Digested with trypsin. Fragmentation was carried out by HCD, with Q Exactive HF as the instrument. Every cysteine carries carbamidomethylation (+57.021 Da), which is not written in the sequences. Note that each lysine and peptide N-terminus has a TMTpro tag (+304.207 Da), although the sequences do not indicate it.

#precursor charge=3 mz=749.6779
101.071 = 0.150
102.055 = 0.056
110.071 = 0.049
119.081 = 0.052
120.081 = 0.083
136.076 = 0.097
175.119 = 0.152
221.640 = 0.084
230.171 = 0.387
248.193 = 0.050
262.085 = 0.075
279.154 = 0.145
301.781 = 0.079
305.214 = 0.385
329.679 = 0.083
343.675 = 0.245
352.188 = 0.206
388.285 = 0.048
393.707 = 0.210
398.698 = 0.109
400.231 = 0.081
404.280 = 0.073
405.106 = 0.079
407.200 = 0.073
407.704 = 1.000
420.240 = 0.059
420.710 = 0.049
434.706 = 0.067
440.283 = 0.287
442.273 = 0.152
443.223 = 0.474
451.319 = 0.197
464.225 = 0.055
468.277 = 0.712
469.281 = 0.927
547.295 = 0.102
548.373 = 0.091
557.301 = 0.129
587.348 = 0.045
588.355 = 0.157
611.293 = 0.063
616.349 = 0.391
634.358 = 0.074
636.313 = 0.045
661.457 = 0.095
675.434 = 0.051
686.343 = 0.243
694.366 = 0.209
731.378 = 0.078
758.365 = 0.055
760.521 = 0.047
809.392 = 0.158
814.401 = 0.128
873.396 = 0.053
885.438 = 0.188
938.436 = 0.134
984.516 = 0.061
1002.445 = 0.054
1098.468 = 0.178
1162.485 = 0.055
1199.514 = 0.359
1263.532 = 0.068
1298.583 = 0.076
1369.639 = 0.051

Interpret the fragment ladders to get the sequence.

Precursor record: m/z 749.6779 | charge 3+ | neutral mass 2246.012 Da.

y-ion ladder, read starting at the C-terminus, from H2O plus a proton (19.018):
y1 175.119: +156.101 = R
y? 464.225: +289.106 = residues not identified by this step
y? 611.293: +147.068 = F
y? 758.365: +147.072 = F
y? 873.396: +115.031 = D
Gap from the last y ion to MH+: 1373.62 = residues not identified by this step

b series, N-terminal residue first, counted from a proton (1.007):
b1 442.273: +441.266 = H with the terminal +304.21
b2 557.301: +115.028 = D
b3 686.343: +129.042 = E
b4 814.401: +128.058 = Q
b5 885.438: +71.037 = A
b6 984.516: +99.078 = V

Given the precursor mass, the b ion at 984.516 and the y ion at 873.396 break bonds that are 390.11 apart: residues not identified by this step

Result: HDEQAV<390.11>DFF<289.106>R, incomplete where a mass is shown.

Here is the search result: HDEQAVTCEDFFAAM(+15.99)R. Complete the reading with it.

- TC(+57.02)E: calculated 390.121, observed 390.11
- AAM(+15.99): calculated 289.110, observed 289.106
Peptide mass: 2246.006 Da (calculated).

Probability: 99%
Peak annotations: 175.119 [y(1) +R], 464.225 [y(4) +AAM(+15.99)], 611.293 [y(5) +F], 758.365 [y(6) +F], 873.396 [y(7) +D], 442.273 [b(1) +H], 221.640 [b(1)²⁺], 557.301 [b(2) +D], 279.154 [b(2)²⁺], 686.343 [b(3) +E], 343.675 [b(3)²⁺], 814.401 [b(4) +Q], 407.704 [b(4)²⁺], 885.438 [b(5) +A], 443.223 [b(5)²⁺], 984.516 [b(6) +V], 400.231 [y(4)-CH4SO], 547.295 [y(5)-CH4SO], 694.366 [y(6)-CH4SO], 809.392 [y(7)-CH4SO], 938.436 [y(8)-CH4SO], 1098.468 [y(9)-CH4SO], 1199.514 [y(10)-CH4SO], 1298.583 [y(11)-CH4SO], 398.698 [b(4)-H2O²⁺], 434.706 [b(5)-NH3²⁺], 405.106 [int CED], 101.071 [immonium Q], 102.055 [immonium E], 110.071 [immonium H], 120.081 [immonium F], 305.214 [tag ion]